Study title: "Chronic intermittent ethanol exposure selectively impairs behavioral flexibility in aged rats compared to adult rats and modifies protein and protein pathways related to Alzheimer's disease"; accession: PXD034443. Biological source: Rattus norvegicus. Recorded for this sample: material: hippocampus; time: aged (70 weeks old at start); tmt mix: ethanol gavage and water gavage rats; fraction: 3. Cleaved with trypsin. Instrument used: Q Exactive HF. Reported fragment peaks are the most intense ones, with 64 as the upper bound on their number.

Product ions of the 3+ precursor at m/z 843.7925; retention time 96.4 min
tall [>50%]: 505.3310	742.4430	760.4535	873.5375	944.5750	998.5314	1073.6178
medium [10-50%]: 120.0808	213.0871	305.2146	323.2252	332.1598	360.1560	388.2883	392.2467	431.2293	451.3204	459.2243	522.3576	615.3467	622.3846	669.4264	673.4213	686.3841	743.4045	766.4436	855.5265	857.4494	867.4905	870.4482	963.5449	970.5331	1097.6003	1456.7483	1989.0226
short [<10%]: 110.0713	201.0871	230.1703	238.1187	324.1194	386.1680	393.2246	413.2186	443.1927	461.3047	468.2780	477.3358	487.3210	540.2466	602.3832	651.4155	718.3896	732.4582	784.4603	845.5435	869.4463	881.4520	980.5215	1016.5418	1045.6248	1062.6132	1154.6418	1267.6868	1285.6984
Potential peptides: unidentified